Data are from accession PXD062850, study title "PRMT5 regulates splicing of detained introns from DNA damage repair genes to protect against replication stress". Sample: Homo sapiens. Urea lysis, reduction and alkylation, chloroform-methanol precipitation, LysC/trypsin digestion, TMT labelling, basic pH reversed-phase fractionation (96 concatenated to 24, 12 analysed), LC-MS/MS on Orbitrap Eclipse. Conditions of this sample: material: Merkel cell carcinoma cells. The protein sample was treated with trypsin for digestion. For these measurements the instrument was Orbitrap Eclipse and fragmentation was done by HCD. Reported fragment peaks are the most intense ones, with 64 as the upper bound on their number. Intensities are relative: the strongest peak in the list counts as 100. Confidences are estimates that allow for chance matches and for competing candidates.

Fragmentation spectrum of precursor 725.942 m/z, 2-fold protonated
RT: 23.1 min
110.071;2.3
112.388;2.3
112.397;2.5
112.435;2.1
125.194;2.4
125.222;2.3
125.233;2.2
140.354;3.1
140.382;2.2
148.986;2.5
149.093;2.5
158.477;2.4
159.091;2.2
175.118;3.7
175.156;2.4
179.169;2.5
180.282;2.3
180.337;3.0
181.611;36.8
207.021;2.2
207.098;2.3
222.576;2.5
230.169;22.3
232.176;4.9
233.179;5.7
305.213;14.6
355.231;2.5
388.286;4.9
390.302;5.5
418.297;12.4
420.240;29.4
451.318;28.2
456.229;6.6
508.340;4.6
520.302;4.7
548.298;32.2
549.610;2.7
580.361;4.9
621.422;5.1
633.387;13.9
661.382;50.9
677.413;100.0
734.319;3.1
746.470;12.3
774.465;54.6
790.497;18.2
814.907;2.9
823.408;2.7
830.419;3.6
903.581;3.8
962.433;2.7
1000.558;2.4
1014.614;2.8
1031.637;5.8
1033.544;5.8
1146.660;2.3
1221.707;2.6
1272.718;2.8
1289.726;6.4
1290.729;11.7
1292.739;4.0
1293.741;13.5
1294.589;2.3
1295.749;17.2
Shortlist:
* [TMTpro]-DQLLPEK[TMTpro] (0.99)
Monoisotopic mass: 1449.8688 Da | Intensity explained: 61% | Bond coverage: 6 of 6 | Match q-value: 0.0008 | Organism: Homo sapiens | Residues whose order the peaks leave open: none
What each peak is:
305.213 intact tag
355.231 int. QLL
420.240 b1
451.318 y1
520.302 a2
548.298 b2
580.361 y2
633.387 a3
661.382 b3
677.413 y3
746.470 a4
774.465 b4
790.497 y4
903.581 y5
1000.558 b6
1014.614 y6-NH3
1031.637 y6